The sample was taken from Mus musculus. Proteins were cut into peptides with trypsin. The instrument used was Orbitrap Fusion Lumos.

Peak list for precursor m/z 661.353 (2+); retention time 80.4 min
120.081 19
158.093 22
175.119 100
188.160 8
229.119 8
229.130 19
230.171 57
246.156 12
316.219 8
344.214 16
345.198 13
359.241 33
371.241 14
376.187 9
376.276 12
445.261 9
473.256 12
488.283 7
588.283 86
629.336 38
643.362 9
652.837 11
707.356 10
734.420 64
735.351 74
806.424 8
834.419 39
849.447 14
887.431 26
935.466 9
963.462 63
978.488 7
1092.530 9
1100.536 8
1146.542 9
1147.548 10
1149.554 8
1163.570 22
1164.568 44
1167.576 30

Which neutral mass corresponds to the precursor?
Taking the proton mass 1.00728 off the m/z and then multiplying by 2 gives 1320.691 Da.

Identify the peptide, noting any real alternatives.
(tmt)-NEDFVEIAR [confident]

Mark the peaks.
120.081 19 immonium F
158.093 22 y1-NH3
175.119 100 y1
188.160 8 n/a
229.119 8 internal-VE
229.130 19 y2-NH3
230.171 57 whole tag
246.156 12 y2
316.219 8 a1
344.214 16 b1
345.198 13 n/a
359.241 33 y3
371.241 14 n/a
376.187 9 internal-FVE
376.276 12 n/a
445.261 9 a2
473.256 12 b2
488.283 7 y4
588.283 86 b3
629.336 38 n/a
643.362 9 n/a
652.837 11 p-NH3++
707.356 10 a4
734.420 64 y6
735.351 74 b4
806.424 8 a5
834.419 39 b5
849.447 14 y7
887.431 26 n/a
935.466 9 a6
963.462 63 b6
978.488 7 y8
1092.530 9 n/a
1100.536 8 n/a
1146.542 9 n/a
1147.548 10 n/a
1149.554 8 n/a
1163.570 22 n/a
1164.568 44 n/a
1167.576 30 n/a

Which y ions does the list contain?
y1, y2, y3, y4, y6, y7 and y8.

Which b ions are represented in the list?
b1, b2, b3, b4, b5 and b6.